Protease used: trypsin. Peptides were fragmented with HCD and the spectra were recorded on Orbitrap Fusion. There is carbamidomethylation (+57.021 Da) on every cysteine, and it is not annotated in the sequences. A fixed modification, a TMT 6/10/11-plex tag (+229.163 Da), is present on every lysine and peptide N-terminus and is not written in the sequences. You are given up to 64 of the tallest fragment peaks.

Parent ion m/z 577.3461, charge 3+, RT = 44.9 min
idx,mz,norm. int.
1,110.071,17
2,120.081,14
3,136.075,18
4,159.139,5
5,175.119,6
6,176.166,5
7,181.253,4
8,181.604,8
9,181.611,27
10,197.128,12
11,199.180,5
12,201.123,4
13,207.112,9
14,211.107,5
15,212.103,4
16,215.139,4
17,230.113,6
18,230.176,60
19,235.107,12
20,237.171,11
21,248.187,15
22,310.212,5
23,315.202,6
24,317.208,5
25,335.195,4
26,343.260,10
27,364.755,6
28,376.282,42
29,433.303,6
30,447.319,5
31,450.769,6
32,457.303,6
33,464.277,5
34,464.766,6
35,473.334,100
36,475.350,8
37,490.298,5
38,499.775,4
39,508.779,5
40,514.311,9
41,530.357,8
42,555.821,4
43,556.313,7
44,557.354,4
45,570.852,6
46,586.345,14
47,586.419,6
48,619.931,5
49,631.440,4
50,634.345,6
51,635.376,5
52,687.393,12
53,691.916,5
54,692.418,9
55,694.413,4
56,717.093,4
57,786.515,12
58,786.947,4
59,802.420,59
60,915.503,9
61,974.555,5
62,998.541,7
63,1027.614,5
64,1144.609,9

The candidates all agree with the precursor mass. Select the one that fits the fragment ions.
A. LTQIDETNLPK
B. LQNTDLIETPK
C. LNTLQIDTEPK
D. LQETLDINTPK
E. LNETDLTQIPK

LNETDLTQIPK, labeled E.

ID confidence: very strong, 99%
Peak labels:
- y(2)++, 237.17
- b(1)+, 343.26
- y(1)+, 376.28
- b(2)+, 457.30
- y(2)+, 473.33
- b(3)+, 586.35
- y(3)+, 586.42
- b(4)+, 687.39
- b(5)+, 802.42
- b(6)+, 915.50
- b(7)-H2O+, 998.54
- b(8)+, 1144.61